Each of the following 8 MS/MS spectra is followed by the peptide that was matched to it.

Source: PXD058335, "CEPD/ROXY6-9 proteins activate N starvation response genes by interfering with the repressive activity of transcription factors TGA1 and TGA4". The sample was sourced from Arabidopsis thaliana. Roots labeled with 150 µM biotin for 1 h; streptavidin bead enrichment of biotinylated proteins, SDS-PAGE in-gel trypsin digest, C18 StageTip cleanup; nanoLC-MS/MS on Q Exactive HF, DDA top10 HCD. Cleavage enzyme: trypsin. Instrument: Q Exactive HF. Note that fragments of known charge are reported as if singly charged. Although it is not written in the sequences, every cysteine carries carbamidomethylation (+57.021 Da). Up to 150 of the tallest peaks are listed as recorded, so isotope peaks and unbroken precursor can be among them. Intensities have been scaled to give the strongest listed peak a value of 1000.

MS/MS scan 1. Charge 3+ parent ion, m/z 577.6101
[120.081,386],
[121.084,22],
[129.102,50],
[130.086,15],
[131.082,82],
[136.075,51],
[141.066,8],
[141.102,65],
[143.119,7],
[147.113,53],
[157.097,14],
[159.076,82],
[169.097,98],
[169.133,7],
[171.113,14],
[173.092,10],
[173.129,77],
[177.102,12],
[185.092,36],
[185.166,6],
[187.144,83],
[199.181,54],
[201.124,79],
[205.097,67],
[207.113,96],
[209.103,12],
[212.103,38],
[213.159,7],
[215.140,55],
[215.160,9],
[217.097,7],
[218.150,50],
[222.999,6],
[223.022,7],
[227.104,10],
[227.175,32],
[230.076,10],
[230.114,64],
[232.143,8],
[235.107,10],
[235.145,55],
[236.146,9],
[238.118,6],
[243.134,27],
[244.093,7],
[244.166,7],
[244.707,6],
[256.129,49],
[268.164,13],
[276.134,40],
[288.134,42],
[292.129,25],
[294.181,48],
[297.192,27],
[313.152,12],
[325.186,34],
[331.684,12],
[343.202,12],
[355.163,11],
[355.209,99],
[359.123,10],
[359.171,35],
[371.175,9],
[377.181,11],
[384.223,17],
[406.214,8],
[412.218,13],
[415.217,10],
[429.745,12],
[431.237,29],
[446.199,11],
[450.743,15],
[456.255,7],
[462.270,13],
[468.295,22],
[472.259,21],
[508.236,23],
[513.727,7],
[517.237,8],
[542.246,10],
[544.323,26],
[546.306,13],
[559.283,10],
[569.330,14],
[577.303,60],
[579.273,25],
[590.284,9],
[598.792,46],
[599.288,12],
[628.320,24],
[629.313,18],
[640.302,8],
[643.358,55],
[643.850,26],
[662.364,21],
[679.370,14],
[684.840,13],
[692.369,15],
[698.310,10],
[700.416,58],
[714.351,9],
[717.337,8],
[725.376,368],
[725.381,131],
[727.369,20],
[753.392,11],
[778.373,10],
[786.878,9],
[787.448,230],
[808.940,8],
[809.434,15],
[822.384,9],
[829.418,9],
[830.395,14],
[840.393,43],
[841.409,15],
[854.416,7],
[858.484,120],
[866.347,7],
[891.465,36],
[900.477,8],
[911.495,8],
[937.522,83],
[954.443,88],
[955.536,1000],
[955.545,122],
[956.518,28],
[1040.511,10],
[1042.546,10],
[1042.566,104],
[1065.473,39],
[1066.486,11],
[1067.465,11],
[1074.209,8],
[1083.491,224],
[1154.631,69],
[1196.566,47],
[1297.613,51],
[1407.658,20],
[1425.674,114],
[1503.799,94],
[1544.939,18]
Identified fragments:
147.113  y1
218.150  y2
355.209  y3
468.295  y4
628.320  y5
725.376  y6
840.393  y7
954.443  y8
1083.491  y9
542.246  y9 2+
1196.566  y10
598.792  y10 2+
1297.613  y11
684.840  y12 2+
1425.674  y13
786.878  y14 2+
830.395  y15 2+
159.076  b2
129.102  y1-H2O
130.086  y1-NH3
201.124  y2-NH3
822.384  y7-H2O
1065.473  y9-H2O
590.284  y10-NH3 2+
640.302  y11-H2O 2+
1407.658  y13-H2O
778.373  y14-NH3 2+
141.066  b2-H2O
288.134  b3-H2O
517.237  b6-H2O
131.082  a2
212.103  internal GAT-H2O
230.114  internal GAT
276.134  internal FGA
292.129  internal SFG
371.175  internal PCI
377.181  internal FGAT
415.217  internal ATIE
508.236  internal PCIH
579.273  internal PCIHA
120.081  F immonium
121.084  F immonium 13C
Best match: ASFGATIENDPCIHAK
Assignment confidence: secure, 99%
Bonds covered: 15 of 15; Residues whose order the peaks leave open: none

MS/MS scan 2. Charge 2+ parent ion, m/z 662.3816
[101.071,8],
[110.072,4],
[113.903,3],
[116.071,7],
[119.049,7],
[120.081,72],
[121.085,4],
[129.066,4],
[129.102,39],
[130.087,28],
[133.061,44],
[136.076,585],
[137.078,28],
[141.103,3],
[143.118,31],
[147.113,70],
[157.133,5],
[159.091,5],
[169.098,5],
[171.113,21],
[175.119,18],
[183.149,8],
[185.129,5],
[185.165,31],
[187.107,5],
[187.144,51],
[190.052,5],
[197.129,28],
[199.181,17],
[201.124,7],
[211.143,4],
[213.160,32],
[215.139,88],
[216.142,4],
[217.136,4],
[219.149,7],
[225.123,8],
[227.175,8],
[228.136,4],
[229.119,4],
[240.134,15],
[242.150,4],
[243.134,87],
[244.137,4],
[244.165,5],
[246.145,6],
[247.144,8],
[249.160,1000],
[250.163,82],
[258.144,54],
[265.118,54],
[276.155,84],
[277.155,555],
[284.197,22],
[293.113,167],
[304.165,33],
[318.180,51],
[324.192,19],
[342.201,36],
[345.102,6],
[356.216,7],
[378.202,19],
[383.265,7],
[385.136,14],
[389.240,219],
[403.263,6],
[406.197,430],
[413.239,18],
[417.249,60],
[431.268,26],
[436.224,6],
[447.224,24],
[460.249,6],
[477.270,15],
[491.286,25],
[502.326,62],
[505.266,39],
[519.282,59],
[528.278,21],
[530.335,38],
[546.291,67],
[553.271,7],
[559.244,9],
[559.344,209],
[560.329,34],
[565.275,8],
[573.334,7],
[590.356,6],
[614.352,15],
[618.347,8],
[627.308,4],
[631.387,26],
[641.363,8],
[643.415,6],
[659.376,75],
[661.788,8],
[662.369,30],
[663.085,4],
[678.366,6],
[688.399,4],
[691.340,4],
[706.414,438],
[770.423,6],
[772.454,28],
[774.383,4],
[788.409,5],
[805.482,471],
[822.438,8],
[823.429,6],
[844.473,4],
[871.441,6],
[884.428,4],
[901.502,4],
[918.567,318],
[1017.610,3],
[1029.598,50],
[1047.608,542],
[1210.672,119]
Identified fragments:
147.113  y1
276.155  y2
389.240  y3
502.326  y4
559.344  y5
706.414  y6
805.482  y7
918.567  y8
1047.608  y9
1210.672  y10
277.155  b2
406.197  b3
519.282  b4
618.347  b5
822.438  b7
129.102  y1-H2O
130.087  y1-NH3
258.144  y2-H2O
688.399  y6-H2O
1029.598  y9-H2O
249.160  a2
378.202  a3
491.286  a4
590.356  a5
143.118  internal GI-CO
171.113  internal GI
185.165  internal IV-CO
199.181  internal IL-CO
213.160  internal IV
215.139  internal EI-CO
219.149  internal VF-CO
225.123  internal EI-H2O
227.175  internal IL
243.134  internal EI
247.144  internal VF
265.118  internal YE-CO
284.197  internal GIL
293.113  internal YE
304.165  internal VFG
318.180  internal FGI
324.192  internal EIV-H2O
342.201  internal EIV
356.216  internal ILE
413.239  internal GILE
417.249  internal IVFG
431.268  internal FGIL
505.266  internal YEIV
120.081  F immonium
136.076  Y immonium
121.085  F immonium 13C
137.078  Y immonium 13C
216.142  internal EI-CO 13C
244.137  internal EI 13C
250.163  a2 13C
Best match: LYEIVFGILEK
Assignment confidence: secure, 99%
Bonds covered: 10 of 10; Residues whose order the peaks leave open: none

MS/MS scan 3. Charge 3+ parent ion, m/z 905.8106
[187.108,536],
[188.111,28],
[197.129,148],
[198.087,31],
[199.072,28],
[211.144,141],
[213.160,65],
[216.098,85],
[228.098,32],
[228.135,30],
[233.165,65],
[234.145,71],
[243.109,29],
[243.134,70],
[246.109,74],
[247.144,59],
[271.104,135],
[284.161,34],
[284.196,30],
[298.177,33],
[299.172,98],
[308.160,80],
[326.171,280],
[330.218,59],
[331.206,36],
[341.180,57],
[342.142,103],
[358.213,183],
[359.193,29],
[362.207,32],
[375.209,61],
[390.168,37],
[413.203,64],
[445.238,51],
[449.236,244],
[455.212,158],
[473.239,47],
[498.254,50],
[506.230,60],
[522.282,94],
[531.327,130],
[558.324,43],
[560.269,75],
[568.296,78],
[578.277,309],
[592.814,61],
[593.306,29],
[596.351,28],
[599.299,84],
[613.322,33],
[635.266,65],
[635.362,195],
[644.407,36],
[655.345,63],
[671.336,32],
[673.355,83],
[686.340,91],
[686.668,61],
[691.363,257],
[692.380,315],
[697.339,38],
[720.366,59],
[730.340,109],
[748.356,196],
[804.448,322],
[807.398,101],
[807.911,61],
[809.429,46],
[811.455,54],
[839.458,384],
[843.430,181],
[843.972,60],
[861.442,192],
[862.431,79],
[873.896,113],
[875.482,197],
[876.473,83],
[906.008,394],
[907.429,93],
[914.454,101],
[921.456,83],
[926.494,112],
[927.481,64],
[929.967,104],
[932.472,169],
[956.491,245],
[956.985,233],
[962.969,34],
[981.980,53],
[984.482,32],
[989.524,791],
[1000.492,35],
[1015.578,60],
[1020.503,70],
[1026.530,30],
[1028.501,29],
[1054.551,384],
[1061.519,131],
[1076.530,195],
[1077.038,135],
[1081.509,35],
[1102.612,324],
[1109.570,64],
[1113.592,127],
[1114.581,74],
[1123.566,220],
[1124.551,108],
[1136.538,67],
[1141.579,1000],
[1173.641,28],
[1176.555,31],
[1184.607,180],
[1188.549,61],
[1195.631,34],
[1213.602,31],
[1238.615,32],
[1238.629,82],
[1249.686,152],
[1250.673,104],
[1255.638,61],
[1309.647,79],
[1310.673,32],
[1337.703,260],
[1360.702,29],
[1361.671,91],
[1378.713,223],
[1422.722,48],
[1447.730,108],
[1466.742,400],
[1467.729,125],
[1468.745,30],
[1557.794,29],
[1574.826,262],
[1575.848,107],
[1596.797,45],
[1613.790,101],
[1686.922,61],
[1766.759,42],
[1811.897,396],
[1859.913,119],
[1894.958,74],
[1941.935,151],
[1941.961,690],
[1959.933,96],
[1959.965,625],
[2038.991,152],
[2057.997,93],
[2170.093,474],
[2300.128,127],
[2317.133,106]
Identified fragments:
234.145  y2
362.207  y3
449.236  y4
578.277  y5
691.363  y6
804.448  y7
875.482  y8
989.524  y9
1102.612  y10
1249.686  y11
1378.713  y12
1574.826  y14
375.209  b3
522.282  b4
635.362  b5
692.380  b6
839.458  b7
926.494  b8
1054.551  b9
1141.579  b10
1238.629  b11
1337.703  b12
1466.742  b13
1613.790  b14
807.398  b14 2+
956.491  b17 2+
560.269  y5-H2O
673.355  y6-H2O
1360.702  y12-H2O
1557.794  y14-NH3
1859.913  y17-NH3
929.967  y17-H2O 2+
1123.566  b10-H2O
1124.551  b10-NH3
1596.797  b14-NH3
1894.958  b17-NH3
811.455  a7
197.129  internal PV
198.087  internal SQ-H2O
216.098  internal SQ
228.135  internal IN
243.134  internal IE
284.161  internal SPV
299.172  internal INA
308.160  internal PVE-H2O
326.171  internal PVE
413.203  internal SPVE
473.239  internal PVEF
956.985  b17 2+ 13C
Best match: RAFFLGFSQSPVEFINALIESQSK
Assignment confidence: secure, 99%
Bonds covered: 20 of 23; From protein: SWI/SNF complex component SNF12 homolog (At5g14170, Q9FMT4); Residues whose order the peaks leave open: R1-F3, S23-K24

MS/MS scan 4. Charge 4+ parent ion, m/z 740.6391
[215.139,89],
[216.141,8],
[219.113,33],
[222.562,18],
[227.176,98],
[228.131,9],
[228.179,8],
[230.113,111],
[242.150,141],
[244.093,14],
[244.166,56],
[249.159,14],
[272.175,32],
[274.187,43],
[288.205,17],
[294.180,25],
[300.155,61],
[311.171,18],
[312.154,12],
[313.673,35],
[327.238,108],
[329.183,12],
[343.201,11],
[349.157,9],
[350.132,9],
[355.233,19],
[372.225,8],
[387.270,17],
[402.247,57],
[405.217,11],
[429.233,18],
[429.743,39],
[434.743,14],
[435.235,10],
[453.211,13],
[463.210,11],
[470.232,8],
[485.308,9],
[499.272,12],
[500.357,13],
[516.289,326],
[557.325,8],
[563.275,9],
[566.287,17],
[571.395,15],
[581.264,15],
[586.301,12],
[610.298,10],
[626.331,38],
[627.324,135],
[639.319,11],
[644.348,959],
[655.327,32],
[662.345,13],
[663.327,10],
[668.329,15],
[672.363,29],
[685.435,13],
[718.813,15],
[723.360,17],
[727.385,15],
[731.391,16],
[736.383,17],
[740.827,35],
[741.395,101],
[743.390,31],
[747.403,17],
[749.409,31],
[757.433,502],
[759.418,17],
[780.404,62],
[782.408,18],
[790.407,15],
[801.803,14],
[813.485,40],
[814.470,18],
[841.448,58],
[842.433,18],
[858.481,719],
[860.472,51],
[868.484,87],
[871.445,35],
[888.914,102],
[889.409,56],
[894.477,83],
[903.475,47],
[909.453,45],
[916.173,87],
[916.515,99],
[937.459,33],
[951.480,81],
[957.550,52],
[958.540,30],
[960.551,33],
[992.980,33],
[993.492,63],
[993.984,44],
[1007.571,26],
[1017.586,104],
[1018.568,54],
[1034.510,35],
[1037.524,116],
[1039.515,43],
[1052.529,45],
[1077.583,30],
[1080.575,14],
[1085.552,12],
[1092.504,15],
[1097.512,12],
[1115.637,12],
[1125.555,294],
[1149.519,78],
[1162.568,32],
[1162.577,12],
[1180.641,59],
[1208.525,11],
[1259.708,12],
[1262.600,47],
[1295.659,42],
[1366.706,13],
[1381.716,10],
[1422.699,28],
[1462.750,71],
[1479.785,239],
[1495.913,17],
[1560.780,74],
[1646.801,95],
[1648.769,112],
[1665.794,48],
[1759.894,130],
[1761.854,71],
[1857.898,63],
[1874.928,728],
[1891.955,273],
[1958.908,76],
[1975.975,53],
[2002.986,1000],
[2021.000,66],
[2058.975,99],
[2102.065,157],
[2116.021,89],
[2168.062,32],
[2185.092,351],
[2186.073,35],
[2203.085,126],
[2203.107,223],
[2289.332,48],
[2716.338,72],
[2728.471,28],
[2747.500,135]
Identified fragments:
288.205  y2
402.247  y3
516.289  y4
644.348  y5
757.433  y6
858.481  y7
429.743  y7 2+
957.550  y8
227.176  b2
429.233  b4
557.325  b5
672.363  b6
743.390  b7
1034.510  b9
1162.568  b10
655.327  b11 2+
780.404  b13 2+
1646.801  b14
1759.894  b15
1874.928  b16
2002.986  b17
668.329  b17 3+
2102.065  b18
2203.107  b19
499.272  y4-NH3
627.324  y5-NH3
841.448  y7-NH3
2716.338  y23-NH3
871.445  b15-H2O 2+
1857.898  b16-NH3
992.980  b17-H2O 2+
993.492  b17-NH3 2+
2185.092  b19-H2O
736.383  precursor-NH3 4+
215.139  internal TI
242.150  internal IQ
244.093  internal DQ
311.171  internal QVT-H2O
329.183  internal QVT
343.201  internal TIQ
350.132  internal DAY
453.211  internal HSLD
216.141  internal TI 13C
228.179  b2 13C
Best match: LLSDKDAYQQFLHSLDQVTIQNNIR
Assignment confidence: secure, 99%
Bonds covered: 19 of 24; Residues whose order the peaks leave open: S3-D4, Y8-Q9, L12-H13, I24-R25

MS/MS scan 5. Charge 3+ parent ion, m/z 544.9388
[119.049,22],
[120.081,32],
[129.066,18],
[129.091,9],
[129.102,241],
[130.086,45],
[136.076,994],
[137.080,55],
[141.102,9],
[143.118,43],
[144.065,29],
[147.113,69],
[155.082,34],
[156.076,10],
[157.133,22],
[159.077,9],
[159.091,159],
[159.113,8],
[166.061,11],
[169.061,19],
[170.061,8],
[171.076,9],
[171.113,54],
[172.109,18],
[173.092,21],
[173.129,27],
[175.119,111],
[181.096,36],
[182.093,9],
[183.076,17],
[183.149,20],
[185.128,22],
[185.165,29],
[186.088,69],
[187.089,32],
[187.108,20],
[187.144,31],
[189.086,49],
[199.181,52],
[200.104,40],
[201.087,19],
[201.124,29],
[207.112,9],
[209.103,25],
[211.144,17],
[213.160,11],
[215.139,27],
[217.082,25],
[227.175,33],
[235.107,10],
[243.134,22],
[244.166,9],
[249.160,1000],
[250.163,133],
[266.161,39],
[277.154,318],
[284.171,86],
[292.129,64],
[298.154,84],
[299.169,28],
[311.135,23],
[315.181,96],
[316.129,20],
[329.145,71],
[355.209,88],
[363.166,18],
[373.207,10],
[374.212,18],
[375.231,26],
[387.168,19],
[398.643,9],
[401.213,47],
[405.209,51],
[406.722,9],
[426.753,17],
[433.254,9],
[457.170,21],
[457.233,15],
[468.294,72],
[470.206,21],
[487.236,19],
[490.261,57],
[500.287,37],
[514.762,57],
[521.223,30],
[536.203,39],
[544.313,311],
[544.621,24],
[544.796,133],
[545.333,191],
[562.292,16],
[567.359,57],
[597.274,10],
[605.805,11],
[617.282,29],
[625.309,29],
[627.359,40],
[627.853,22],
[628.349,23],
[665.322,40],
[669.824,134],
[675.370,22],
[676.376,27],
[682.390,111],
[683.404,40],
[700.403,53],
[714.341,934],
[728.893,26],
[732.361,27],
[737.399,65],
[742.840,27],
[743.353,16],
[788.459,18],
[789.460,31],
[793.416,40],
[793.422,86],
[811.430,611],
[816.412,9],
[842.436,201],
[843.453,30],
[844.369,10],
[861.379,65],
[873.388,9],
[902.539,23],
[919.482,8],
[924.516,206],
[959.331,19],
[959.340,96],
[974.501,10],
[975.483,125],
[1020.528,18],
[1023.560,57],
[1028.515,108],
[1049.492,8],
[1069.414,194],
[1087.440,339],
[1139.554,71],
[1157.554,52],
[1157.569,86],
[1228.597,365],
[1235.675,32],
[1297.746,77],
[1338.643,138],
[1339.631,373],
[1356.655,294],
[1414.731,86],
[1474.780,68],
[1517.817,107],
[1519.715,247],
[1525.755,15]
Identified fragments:
175.119  y1
401.213  y3
617.282  y5
714.341  y6
842.436  y7
1028.515  y8
514.762  y8 2+
1157.554  y9
1228.597  y10
1356.655  y11
1519.715  y12
277.154  b2
405.209  b3
665.322  b11 2+
1139.554  y9-H2O
1338.643  y11-H2O
1339.631  y11-NH3
669.824  y11-H2O 2+
249.160  a2
172.109  internal QA-CO
173.092  internal AE-CO
183.076  internal AE-H2O
189.086  internal ES-CO
200.104  internal QA
201.087  internal AE
217.082  internal ES
292.129  internal YQ
311.135  internal QAE-H2O
315.181  internal WK
316.129  internal EW
329.145  internal QAE
363.166  internal YQA
387.168  internal AEW
136.076  Y immonium
159.091  W immonium
137.080  Y immonium 13C
250.163  a2 13C
Best match: LYQAEWKPESPER
Assignment confidence: secure, 99%
Bonds covered: 11 of 12; Residues whose order the peaks leave open: E9-S10

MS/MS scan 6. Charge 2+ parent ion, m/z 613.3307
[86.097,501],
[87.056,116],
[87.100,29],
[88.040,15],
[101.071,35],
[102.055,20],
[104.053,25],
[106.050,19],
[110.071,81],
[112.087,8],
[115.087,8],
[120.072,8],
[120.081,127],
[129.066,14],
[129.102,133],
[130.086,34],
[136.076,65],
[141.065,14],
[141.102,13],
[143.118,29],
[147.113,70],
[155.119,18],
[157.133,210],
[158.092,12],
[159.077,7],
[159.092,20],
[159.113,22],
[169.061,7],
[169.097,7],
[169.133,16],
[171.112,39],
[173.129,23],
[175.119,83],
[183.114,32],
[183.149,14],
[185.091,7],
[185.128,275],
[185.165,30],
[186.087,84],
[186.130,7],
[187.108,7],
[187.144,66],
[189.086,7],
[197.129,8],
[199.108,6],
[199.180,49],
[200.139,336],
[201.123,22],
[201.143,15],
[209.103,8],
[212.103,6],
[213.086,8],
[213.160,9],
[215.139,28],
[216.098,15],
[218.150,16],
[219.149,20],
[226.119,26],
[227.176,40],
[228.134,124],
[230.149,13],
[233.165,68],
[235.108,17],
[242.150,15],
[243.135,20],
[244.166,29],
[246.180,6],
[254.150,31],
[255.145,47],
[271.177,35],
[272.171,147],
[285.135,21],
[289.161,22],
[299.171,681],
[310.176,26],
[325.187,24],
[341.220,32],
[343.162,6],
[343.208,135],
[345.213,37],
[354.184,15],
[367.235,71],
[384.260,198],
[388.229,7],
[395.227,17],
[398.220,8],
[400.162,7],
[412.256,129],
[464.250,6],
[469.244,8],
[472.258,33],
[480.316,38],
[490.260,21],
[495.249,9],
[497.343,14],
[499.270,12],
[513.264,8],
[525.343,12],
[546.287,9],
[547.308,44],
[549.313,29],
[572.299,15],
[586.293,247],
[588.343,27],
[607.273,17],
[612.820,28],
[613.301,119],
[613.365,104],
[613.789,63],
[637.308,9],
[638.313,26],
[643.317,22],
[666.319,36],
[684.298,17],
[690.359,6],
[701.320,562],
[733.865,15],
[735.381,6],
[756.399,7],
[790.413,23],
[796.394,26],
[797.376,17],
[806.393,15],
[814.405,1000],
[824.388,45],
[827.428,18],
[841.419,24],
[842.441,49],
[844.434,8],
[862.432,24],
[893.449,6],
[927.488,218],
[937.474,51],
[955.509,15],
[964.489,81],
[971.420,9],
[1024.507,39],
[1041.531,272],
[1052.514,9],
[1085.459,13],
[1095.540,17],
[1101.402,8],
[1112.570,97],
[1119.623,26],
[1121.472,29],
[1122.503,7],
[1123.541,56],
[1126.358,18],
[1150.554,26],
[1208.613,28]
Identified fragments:
175.119  y1
272.171  y2
343.208  y3
586.293  y5
701.320  y6
814.405  y7
927.488  y8
464.250  y8 2+
1041.531  y9
1112.570  y10
185.128  b2
299.171  b3
412.256  b4
525.343  b5
158.092  y1-NH3
255.145  y2-NH3
285.135  y5-NH3 2+
684.298  y6-NH3
796.394  y7-H2O
797.376  y7-NH3
1024.507  y9-NH3
1095.540  y10-NH3
395.227  b4-NH3
157.133  a2
271.177  a3
384.260  a4
497.343  a5
141.102  internal AP-CO
169.097  internal AP
186.087  internal AN
199.180  internal IL-CO
200.139  internal NI-CO
227.176  internal IL
228.134  internal NI
341.220  internal NIL
343.162  internal LDN
86.097  L/I immonium
87.056  N immonium
88.040  D immonium
102.055  E immonium
112.087  R-NH3 immonium
87.100  L/I immonium 13C
186.130  b2 13C
201.143  internal NI-CO 13C
Best match: LANILDNEAPR
Assignment confidence: secure, 99%
Bonds covered: 9 of 10; Residues whose order the peaks leave open: N7-E8

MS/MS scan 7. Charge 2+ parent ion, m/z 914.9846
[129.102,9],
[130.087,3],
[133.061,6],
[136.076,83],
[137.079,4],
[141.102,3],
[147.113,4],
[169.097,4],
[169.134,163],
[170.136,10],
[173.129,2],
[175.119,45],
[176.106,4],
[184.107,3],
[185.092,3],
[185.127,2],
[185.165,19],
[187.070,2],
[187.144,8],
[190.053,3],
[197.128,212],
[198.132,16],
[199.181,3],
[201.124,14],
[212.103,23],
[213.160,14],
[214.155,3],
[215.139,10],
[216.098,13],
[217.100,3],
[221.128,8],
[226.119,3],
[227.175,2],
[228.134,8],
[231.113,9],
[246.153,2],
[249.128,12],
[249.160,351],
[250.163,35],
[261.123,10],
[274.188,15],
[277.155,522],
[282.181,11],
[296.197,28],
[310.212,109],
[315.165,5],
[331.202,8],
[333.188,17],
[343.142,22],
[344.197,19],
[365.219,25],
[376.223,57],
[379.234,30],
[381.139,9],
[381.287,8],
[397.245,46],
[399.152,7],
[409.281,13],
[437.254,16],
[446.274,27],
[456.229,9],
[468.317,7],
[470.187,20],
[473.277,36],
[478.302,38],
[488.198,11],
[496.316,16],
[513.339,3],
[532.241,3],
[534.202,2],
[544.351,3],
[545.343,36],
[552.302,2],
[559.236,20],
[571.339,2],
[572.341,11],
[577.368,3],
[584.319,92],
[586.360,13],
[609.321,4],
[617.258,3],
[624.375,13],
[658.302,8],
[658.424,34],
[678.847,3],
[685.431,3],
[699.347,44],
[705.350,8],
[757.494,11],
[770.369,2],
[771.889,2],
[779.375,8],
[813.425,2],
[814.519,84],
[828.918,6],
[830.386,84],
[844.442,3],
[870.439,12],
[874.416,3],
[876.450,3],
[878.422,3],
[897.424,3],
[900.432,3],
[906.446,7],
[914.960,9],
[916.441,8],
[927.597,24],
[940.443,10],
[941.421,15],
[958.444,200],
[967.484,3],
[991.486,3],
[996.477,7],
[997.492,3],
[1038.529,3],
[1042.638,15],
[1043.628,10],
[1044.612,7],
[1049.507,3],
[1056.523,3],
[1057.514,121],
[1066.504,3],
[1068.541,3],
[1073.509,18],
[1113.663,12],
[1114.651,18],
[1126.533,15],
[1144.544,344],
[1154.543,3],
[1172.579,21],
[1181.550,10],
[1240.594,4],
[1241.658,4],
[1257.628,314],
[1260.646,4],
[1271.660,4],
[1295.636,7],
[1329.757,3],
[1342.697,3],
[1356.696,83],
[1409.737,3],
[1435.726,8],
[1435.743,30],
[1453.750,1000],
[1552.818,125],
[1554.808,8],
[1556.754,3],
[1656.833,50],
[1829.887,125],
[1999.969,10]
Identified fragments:
175.119  y1
274.188  y2
437.254  y3
584.319  y4
699.347  y5
830.386  y6
958.444  y7
1057.514  y8
1144.544  y9
1257.628  y10
1356.696  y11
678.847  y11 2+
1453.750  y12
1552.818  y13
277.155  b2
376.223  b3
473.277  b4
572.341  b5
685.431  b6
940.443  y7-H2O
941.421  y7-NH3
1126.533  y9-H2O
1240.594  y10-NH3
1435.743  y12-H2O
249.160  a2
544.351  a5
169.134  internal VP-CO
173.129  internal LS-CO
185.165  internal IV-CO
197.128  internal VP
201.124  internal LS
213.160  internal IV
228.134  internal VQ
296.197  internal VPV
310.212  internal IVP
315.165  internal SVQ
397.245  internal PVLS
409.281  internal IVPV
496.316  internal PVLSV
624.375  internal PVLSVQ
136.076  Y immonium
137.079  Y immonium 13C
170.136  internal VP-CO 13C
198.132  internal VP 13C
250.163  a2 13C
Best match: YIVPVLSVQMDFYVR
Assignment confidence: secure, 99%
Bonds covered: 13 of 14; Residues whose order the peaks leave open: Y1-I2

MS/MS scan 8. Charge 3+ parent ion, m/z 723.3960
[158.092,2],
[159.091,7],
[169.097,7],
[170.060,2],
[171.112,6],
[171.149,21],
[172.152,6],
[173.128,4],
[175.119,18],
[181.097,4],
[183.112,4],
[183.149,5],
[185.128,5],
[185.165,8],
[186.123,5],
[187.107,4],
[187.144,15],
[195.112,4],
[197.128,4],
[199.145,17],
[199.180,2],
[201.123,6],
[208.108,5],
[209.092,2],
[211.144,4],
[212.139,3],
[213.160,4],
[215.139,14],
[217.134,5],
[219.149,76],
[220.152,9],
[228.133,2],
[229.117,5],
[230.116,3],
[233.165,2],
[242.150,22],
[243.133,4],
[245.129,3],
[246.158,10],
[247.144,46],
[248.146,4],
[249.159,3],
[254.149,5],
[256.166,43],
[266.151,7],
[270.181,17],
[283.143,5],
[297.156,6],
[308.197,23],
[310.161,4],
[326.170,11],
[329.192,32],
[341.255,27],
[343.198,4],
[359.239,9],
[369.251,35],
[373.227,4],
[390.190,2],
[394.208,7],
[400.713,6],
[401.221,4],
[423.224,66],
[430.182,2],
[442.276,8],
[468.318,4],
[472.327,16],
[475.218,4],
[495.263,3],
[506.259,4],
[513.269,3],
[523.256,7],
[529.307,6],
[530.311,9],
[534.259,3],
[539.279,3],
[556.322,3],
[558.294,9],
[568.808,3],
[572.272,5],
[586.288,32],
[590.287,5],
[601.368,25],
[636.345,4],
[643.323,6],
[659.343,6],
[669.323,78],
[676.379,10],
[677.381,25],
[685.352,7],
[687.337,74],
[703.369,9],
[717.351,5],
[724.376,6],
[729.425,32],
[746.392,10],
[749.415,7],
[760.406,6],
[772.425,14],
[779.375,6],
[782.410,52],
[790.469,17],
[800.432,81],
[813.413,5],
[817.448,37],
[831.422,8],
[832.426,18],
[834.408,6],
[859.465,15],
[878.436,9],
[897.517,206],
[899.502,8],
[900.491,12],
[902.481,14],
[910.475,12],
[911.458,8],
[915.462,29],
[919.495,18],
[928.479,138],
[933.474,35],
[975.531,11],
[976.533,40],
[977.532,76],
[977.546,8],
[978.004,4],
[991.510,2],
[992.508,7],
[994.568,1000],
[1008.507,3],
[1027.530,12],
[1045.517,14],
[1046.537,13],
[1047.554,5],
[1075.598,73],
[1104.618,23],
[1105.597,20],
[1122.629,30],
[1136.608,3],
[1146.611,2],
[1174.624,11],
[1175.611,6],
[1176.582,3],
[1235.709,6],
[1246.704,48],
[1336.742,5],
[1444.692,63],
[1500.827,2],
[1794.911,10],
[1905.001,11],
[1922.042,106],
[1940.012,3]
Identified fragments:
175.119  y1
246.158  y2
359.239  y3
472.327  y4
601.368  y5
729.425  y6
897.517  y8
994.568  y9
1122.629  y10
1235.709  y11
1922.042  y17
247.144  b2
832.426  b7
933.474  b8
1174.624  b10
158.092  y1-NH3
1104.618  y10-H2O
1105.597  y10-NH3
915.462  b8-H2O
219.149  a2
169.097  internal PA
183.149  internal PL-CO
185.128  internal IA
187.144  internal TL-CO
195.112  internal PP
197.128  internal TL-H2O
201.123  internal LD-CO
211.144  internal PL
215.139  internal TL
217.134  internal FP-CO
229.117  internal LD
242.150  internal LQ
243.133  internal EL
245.129  internal FP
266.151  internal PPA
297.156  internal PAQ
308.197  internal PPL
326.170  internal PLD
343.198  internal TLQ
394.208  internal QPPA
423.224  internal PPLD
506.259  internal YTLQ
523.256  internal PPAQE
586.288  internal PPLDY
590.287  internal PLDYT
687.337  internal PPLDYT
703.369  internal PLDYTL
220.152  a2 13C
248.146  b2 13C
Best match: VFPPLDYTLQPPAQELIAR
Assignment confidence: secure, 99%
Bonds covered: 12 of 18; Residues whose order the peaks leave open: V1-F2, P3-Y7, P12-A13